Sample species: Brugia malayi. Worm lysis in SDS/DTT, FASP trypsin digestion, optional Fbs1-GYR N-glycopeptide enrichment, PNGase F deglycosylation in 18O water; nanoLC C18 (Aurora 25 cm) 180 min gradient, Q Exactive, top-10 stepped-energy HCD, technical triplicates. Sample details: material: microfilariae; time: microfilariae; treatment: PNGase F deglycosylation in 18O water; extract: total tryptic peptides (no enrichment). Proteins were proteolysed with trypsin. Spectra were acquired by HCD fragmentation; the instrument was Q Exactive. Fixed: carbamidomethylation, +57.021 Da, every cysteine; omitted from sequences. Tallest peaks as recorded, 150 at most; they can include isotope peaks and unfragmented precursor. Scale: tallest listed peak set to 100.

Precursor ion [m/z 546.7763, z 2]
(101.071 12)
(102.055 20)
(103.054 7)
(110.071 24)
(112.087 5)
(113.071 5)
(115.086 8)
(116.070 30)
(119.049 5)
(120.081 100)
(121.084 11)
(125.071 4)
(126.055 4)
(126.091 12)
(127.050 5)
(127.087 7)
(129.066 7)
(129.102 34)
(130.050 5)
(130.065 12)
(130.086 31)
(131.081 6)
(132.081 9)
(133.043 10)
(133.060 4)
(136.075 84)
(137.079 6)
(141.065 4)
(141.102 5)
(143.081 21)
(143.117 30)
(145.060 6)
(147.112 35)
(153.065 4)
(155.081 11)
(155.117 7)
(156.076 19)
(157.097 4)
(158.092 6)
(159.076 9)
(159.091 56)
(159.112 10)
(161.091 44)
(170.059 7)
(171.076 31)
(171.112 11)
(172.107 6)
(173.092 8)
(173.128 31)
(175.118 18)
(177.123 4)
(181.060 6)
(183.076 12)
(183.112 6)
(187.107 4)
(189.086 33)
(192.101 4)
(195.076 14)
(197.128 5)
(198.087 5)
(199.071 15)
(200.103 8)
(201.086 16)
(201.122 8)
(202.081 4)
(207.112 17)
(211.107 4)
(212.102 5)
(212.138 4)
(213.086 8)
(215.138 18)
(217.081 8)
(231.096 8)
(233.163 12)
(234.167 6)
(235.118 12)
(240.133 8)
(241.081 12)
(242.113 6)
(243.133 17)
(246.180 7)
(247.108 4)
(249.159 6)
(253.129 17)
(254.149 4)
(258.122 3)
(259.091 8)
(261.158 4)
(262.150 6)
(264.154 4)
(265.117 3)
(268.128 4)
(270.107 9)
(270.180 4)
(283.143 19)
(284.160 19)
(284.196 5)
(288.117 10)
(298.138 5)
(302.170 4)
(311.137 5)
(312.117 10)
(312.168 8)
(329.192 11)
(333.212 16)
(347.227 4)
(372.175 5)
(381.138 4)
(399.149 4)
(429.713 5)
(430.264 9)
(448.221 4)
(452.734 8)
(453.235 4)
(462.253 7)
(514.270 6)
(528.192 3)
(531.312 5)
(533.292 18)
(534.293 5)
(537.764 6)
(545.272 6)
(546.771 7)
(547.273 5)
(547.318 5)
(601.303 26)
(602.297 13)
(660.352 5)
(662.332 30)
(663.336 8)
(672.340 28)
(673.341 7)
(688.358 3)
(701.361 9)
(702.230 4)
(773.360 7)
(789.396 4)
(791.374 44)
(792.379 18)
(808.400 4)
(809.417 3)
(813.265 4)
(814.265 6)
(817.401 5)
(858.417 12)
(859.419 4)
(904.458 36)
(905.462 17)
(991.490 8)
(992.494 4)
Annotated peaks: Imm-E 102.055, y1-H2O 129.102, y1-NH3 130.086, y1 147.112, a2 161.091, b2-H2O 171.076, b2 189.086, y2 246.180, int AES-H2O 270.107, b3-H2O 284.160, int AES 288.117, b3 302.170, y3 333.212, int LEE 372.175, y8++ 452.734, y8++ isotope 453.235, y4 462.253, y5 533.292, y5 isotope 534.293, p-H2O++ 537.764, p++ 546.771, p++ isotope 547.273, y6 662.332, y6 isotope 663.336, y7-H2O 773.360, y7 791.374, y7 isotope 792.379, y8 904.458, y8 isotope 905.462, y9 991.490, y9 isotope 992.494
Interpretation: TSLEEAESVK
Match confidence: 0.99
PTMs: none
Intensity explained: 30%
Backbone bonds with an ion: 9 of 9
Taxon: Brugia malayi
Measured neutral mass: 1091.538 Da
Stretches of unproven order: none